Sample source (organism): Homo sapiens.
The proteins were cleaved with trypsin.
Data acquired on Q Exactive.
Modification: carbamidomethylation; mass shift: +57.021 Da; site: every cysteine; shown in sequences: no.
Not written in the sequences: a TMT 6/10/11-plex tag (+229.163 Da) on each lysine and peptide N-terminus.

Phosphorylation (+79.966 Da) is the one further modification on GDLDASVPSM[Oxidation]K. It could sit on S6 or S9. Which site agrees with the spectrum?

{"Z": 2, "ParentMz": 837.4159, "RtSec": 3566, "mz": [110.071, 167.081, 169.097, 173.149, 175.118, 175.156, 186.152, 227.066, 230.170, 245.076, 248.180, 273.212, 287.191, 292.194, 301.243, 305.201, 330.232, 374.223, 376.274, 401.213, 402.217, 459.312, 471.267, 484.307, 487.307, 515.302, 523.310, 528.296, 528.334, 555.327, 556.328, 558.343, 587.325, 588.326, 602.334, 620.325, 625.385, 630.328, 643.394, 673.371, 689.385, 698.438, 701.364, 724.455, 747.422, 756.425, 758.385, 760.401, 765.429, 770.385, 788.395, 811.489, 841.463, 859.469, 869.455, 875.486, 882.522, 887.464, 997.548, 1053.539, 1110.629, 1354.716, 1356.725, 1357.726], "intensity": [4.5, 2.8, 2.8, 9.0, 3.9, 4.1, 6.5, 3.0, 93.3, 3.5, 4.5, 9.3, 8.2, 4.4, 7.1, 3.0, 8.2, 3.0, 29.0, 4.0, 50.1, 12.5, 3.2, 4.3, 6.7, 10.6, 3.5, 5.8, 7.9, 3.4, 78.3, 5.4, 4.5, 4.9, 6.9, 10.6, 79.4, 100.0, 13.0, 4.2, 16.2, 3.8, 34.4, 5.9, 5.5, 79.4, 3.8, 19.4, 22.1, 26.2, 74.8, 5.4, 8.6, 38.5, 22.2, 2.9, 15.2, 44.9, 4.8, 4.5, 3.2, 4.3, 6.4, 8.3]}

ion(s): b6 at 788.395 and b7 at 887.464 | fits: S9 | does not fit: S6. The modification sits at S9, so the peptide is GDLDASVPS[Phospho]M[Oxidation]K.

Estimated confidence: almost certain, 99%
Peak annotations:
| m/z | ion |
|---|---|
| 230.170 | tag ion |
| 287.191 | b1 |
| 374.223 | a2 |
| 376.274 | y1 |
| 402.217 | b2 |
| 459.312 | y2-CH4SO |
| 487.307 | a3 |
| 515.302 | b3 |
| 523.310 | y2 |
| 602.334 | a4 |
| 630.328 | b4 |
| 673.371 | a5 |
| 689.385 | y4-H3PO4 |
| 701.364 | b5 |
| 760.401 | a6 |
| 770.385 | b6-H2O |
| 788.395 | b6 |
| 859.469 | a7 |
| 869.455 | b7-H2O |
| 875.486 | y6-H3PO4 |
| 887.464 | b7 |
| 1053.539 | b9-H3PO4 |